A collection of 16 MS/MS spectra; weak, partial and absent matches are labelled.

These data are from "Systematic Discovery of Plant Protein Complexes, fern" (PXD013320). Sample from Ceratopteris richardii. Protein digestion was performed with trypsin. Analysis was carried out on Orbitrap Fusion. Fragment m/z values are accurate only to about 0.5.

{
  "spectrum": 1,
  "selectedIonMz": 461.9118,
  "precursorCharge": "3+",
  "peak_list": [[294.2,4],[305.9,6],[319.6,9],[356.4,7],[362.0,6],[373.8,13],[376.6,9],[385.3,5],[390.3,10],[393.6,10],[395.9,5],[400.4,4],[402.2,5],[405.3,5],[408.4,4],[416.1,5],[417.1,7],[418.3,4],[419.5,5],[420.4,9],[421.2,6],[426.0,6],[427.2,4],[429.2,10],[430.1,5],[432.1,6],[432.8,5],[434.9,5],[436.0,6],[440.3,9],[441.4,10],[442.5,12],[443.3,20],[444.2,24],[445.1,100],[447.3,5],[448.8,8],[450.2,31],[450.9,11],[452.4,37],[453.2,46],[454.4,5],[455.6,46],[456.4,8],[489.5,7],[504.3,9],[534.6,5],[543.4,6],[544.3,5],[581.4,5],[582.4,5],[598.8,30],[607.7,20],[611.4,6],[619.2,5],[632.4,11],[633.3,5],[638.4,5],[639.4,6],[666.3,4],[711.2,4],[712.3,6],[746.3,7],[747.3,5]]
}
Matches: {"GLKPNAGNGADLEK": "likely, 80%", "none of these": "long shot, 20%"}
Observed mass: 1382.714 Da
Identified fragments: 504.3: y4 | 632.4: y6 | 746.3: y7 | 373.8: y7 2+ | 607.7: y12 2+ | 581.4: b6 | 638.4: b7 | 319.6: b7 2+ | 376.6: b8 2+ | 633.3: y6 M+1

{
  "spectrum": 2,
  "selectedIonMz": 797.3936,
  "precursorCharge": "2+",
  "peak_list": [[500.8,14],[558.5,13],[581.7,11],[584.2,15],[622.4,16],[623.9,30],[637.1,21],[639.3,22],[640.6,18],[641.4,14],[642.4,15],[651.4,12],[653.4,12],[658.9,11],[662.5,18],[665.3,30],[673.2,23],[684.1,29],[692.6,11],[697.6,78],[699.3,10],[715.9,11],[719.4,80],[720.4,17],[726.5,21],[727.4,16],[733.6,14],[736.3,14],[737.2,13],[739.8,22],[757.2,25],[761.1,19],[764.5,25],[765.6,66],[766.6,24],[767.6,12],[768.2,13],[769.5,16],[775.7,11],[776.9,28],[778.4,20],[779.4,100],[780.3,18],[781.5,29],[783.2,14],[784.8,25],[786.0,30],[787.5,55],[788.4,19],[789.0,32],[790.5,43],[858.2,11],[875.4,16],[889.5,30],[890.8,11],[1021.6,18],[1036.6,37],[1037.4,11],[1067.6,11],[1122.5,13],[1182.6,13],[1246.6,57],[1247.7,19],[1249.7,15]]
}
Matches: no reliable match
Observed mass: 1592.773 Da

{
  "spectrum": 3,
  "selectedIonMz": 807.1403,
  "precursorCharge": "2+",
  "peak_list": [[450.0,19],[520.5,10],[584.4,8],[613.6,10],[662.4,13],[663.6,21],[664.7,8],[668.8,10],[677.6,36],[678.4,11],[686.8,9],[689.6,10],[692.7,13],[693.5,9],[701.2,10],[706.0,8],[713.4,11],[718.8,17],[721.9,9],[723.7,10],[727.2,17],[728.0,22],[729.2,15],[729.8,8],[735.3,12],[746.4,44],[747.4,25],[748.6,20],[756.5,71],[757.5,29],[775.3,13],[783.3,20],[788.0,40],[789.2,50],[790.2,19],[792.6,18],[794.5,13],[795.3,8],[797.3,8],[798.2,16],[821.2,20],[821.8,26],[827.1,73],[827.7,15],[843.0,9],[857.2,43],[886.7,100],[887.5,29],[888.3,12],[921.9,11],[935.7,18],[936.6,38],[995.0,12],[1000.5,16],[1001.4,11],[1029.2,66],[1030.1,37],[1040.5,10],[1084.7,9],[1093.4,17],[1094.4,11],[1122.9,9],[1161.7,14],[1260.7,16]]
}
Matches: none found
Observed mass: 1612.266 Da

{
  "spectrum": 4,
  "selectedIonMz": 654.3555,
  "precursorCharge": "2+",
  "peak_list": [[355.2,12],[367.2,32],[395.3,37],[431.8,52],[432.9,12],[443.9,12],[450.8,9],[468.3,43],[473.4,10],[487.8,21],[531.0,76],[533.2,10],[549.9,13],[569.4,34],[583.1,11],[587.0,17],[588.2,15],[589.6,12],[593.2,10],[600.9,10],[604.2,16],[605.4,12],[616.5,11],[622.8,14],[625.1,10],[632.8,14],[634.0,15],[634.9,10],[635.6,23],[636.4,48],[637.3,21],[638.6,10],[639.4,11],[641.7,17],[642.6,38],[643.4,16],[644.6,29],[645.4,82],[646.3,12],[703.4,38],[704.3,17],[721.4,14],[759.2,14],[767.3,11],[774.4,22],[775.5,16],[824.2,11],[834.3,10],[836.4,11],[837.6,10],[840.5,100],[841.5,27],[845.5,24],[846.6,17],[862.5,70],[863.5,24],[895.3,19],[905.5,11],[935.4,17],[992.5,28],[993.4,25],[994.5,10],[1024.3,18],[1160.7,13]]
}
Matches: {"SNIFAAGDITAVK picked at isotope +1": "very likely, 90%"}
PTMs: none
Explained intensity: 14%
Observed mass: 1306.696 Da (M+1 peak)
Identified fragments: 646.3: y6 | 703.4: y7 | 774.4: y8 | 845.5: y9 | 992.5: y10 | 533.2: b5 | 604.2: b6 | 1160.7: b12 | 704.3: y7 M+1 | 846.6: y9 M+1

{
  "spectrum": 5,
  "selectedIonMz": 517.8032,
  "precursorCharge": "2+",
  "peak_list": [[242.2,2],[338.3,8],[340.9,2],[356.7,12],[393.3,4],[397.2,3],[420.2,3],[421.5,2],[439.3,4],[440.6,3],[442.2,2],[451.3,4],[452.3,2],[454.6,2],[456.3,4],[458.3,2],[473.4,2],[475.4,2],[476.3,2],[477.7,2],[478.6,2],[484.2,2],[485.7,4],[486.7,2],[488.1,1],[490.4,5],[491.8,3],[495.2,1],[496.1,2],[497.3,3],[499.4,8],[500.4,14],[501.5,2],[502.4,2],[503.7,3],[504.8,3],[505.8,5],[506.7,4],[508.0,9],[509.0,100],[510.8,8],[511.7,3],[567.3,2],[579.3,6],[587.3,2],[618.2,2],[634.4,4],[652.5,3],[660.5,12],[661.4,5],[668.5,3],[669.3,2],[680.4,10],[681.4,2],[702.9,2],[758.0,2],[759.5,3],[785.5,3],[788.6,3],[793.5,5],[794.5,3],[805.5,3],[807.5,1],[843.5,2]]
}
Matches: {"QILTQIYR": "likely, 75%", "none of these": "long shot, 25%"}
Observed mass: 1033.592 Da
Identified fragments: 451.3: y3 | 579.3: y4 | 680.4: y5 | 793.5: y6 | 397.2: y6 2+ | 456.3: b4 | 439.3: b4-NH3 | 509.0: prec-H2O 2+ | 681.4: y5 M+1 | 794.5: y6 M+1

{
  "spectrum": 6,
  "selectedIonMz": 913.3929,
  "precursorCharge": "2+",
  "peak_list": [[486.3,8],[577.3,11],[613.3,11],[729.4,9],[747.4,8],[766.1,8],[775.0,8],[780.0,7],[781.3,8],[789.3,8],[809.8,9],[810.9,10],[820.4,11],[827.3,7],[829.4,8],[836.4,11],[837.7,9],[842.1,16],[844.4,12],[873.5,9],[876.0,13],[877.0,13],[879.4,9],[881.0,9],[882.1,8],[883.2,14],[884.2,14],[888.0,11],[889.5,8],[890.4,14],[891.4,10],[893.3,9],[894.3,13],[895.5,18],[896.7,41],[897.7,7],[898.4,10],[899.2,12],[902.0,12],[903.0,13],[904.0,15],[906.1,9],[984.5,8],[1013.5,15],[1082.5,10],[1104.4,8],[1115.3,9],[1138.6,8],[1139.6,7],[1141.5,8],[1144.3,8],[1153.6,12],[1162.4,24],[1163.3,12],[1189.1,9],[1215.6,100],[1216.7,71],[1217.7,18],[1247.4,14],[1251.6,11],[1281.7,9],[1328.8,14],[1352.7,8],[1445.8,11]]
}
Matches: not identified
Observed mass: 1824.771 Da

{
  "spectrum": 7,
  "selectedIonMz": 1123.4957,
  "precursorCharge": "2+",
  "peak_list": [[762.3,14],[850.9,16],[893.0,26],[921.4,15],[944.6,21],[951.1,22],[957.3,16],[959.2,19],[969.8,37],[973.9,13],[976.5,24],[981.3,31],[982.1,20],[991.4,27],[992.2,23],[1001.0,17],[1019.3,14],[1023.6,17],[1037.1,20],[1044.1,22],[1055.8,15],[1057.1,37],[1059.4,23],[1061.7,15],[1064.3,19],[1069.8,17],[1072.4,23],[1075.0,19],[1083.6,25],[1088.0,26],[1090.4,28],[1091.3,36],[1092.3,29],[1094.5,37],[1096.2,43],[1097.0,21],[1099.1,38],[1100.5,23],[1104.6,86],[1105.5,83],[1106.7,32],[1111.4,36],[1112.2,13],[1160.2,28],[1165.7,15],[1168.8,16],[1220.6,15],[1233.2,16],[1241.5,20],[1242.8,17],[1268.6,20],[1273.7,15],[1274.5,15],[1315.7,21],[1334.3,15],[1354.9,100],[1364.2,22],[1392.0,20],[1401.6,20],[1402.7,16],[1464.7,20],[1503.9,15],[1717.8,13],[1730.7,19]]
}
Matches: unassigned
Observed mass: 2244.977 Da

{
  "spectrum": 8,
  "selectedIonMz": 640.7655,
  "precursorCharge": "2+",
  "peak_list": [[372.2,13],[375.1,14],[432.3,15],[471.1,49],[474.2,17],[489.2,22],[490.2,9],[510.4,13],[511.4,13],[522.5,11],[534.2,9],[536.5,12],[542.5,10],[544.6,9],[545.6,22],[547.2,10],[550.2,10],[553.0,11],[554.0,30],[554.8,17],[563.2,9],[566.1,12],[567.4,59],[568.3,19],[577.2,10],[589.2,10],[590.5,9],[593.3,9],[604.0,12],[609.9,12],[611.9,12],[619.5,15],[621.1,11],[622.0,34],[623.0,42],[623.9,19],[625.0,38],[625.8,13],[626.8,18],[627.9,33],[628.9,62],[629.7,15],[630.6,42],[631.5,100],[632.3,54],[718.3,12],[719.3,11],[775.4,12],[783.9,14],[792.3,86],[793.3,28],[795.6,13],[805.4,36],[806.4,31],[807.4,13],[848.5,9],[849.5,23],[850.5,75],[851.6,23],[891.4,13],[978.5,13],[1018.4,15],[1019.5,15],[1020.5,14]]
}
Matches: {"[Acetyl]-MESVDNMQER": "near certain, 99%"}
PTMs: acetylation on the N-terminus
Explained intensity: 27%
Observed mass: 1279.516 Da
Identified fragments: 432.3: y3 | 563.2: y4 | 792.3: y6 | 891.4: y7 | 978.5: y8 | 489.2: b4 | 718.3: b6 | 849.5: b7 | 372.2: b3-H2O | 471.1: b4-H2O | 631.5: prec-H2O 2+ | 490.2: b4 M+1 | 793.3: y6 M+1

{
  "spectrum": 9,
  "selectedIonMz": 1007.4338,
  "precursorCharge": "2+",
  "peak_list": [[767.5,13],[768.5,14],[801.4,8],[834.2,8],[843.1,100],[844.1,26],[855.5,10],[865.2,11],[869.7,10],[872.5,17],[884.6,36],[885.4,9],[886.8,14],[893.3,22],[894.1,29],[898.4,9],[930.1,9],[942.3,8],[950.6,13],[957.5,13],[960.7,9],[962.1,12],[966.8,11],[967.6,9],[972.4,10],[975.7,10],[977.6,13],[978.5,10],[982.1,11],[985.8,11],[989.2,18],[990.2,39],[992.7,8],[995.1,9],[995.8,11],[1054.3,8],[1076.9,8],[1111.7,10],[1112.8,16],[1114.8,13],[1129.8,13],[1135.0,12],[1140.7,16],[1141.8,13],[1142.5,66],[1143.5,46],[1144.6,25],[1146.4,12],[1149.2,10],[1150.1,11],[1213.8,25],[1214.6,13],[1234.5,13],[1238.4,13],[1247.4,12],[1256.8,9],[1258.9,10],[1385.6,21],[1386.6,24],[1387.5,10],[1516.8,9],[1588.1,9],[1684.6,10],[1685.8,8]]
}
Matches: {"LDTPSDGDAPFMMEGMTAK": "near certain, 99%"}
PTMs: none
Explained intensity: 33%
Observed mass: 2012.853 Da
Identified fragments: 767.5: y7 | 898.4: y8 | 1142.5: y10 | 1213.8: y11 | 1385.6: y13 | 843.1: y16 2+ | 801.4: b8 | 872.5: b9 | 884.6: y17-H2O 2+ | 1143.5: y10 M+1

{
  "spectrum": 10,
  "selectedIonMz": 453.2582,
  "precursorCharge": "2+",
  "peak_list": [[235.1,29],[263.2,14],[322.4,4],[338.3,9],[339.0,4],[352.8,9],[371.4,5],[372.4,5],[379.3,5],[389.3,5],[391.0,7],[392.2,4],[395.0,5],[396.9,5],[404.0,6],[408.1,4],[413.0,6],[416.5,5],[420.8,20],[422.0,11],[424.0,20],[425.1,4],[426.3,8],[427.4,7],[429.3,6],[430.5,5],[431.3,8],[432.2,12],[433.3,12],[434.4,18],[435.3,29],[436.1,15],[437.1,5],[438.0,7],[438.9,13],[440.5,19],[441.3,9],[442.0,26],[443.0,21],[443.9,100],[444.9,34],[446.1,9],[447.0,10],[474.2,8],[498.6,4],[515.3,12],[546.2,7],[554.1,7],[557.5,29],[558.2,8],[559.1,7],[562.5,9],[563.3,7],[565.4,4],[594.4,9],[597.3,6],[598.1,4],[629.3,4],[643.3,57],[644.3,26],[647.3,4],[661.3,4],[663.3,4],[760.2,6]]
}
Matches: {"YVQASLPK": "toss-up, 45%", "none of these": "toss-up, 55%"}
Observed mass: 904.502 Da
Identified fragments: 515.3: y5 | 643.3: y6 | 263.2: b2 | 391.0: b3 | 426.3: y4-H2O | 235.1: a2

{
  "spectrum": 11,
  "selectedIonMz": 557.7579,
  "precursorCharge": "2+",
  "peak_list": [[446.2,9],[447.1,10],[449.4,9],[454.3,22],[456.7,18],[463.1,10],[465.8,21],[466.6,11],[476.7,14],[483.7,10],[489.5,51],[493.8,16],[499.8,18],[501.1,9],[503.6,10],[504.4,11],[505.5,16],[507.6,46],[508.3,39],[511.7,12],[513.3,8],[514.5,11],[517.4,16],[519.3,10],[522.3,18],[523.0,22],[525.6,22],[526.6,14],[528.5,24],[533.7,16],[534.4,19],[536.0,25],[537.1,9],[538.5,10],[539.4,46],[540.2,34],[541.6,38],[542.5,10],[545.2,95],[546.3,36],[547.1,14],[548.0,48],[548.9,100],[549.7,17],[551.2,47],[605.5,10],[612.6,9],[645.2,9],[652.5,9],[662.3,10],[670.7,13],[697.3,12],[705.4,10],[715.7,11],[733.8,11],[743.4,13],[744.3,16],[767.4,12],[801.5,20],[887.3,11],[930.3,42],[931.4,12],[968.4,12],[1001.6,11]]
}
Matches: {"IAEGYEM[Oxidation]ASK": "likely, 80%", "none of these": "long shot, 20%"}
Observed mass: 1113.501 Da
Identified fragments: 744.3: y6 | 801.5: y7 | 930.3: y8 | 1001.6: y9 | 534.4: b5 | 968.4: b9 | 548.9: prec-H2O 2+ | 931.4: y8 M+1

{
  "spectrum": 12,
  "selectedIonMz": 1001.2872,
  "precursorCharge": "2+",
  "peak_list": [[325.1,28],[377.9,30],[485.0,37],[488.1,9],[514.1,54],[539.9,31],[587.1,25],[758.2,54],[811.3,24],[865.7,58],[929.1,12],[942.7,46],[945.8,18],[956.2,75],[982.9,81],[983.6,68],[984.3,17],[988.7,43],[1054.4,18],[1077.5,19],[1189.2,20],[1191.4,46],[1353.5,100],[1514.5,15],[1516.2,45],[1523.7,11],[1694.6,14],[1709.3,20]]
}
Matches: no confident match
Observed mass: 2000.560 Da

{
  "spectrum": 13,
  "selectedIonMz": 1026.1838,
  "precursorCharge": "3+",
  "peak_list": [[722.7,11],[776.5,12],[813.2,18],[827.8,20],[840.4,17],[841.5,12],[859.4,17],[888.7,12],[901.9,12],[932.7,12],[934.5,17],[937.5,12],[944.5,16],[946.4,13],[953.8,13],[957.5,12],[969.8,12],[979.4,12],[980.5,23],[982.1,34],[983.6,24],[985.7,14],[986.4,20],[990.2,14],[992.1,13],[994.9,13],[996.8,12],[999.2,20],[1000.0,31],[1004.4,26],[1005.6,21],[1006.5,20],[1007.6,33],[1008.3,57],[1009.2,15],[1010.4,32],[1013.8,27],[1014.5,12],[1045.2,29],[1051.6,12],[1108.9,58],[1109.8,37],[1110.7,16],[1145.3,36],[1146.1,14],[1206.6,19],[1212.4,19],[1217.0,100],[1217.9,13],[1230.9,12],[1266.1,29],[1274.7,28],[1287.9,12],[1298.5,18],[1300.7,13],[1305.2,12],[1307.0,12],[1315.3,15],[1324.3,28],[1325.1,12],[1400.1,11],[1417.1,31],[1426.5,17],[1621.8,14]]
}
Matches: no reliable match
Observed mass: 3075.530 Da

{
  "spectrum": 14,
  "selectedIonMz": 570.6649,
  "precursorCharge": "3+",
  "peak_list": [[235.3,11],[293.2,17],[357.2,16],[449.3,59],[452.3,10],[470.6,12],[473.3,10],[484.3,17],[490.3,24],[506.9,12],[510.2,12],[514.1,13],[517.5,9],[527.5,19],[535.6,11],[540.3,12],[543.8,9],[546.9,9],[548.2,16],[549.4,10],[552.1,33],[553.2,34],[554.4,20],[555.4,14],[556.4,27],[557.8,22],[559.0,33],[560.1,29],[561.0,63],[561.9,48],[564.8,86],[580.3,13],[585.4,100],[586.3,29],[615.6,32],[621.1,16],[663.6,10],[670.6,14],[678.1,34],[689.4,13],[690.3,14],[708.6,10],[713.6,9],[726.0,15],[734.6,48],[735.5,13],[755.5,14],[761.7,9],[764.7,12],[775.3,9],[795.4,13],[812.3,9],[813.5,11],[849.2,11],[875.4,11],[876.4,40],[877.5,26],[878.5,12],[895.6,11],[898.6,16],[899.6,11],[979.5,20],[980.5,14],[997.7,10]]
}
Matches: {"EILDKVDALKPIAER": "very likely, 95%"}
PTMs: none
Explained intensity: 35%
Observed mass: 1708.973 Da
Identified fragments: 585.4: y5 | 713.6: y6 | 449.3: y8 2+ | 506.9: y9 2+ | 556.4: y10 2+ | 678.1: y12 2+ | 734.6: y13 2+ | 813.5: b7 | 997.7: b9 | 357.2: y3-H2O or y6 2+ | 490.3: b9-H2O 2+ or y13 3+ | 564.8: prec-H2O 3+ | 586.3: y5 M+1

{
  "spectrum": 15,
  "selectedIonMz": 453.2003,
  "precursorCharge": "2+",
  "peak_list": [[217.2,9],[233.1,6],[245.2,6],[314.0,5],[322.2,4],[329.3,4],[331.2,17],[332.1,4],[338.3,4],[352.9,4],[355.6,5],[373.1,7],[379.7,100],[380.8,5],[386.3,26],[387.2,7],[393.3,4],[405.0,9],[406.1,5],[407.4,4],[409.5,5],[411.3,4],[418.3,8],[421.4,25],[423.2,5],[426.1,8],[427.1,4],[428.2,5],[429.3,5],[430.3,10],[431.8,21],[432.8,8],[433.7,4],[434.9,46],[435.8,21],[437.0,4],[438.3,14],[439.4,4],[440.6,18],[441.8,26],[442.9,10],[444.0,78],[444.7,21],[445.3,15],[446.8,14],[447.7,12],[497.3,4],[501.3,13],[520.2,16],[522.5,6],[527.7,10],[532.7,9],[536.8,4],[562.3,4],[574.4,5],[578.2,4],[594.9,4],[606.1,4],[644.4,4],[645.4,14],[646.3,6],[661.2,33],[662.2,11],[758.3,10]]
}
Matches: {"FPC[Carbamidomethyl]DGPGR": "likely, 80%", "none of these": "long shot, 20%"}
Observed mass: 904.386 Da
Identified fragments: 329.3: y3 | 386.3: y4 | 501.3: y5 | 661.2: y6 | 331.2: y6 2+ | 758.3: y7 | 379.7: y7 2+ | 245.2: b2 | 405.0: b3 | 520.2: b4 | 217.2: a2 | 444.0: prec-H2O 2+ | 662.2: y6 M+1

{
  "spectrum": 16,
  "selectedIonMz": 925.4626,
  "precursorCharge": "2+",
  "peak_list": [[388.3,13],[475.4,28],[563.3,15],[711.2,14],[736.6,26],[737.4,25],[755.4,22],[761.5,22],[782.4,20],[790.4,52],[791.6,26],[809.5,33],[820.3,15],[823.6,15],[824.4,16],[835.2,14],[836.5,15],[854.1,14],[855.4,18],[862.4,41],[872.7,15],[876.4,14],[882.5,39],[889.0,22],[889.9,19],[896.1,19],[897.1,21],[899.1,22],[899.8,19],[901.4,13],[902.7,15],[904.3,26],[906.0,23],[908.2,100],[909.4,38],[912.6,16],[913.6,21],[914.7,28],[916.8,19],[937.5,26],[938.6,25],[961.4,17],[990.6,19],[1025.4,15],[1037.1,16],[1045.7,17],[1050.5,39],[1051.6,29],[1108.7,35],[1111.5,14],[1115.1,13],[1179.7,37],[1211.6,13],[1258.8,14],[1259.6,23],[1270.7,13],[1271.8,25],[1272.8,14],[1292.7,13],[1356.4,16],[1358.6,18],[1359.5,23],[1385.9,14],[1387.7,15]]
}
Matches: {"YTSIDGYLFNIQM[Oxidation]LR": "likely, 75%", "none of these": "long shot, 25%"}
Observed mass: 1848.911 Da
Identified fragments: 563.3: y4 | 790.4: y6 | 937.5: y7 | 1050.5: y8 | 1270.7: y10 | 782.4: b7-H2O | 791.6: y6 M+1 | 1051.6: y8 M+1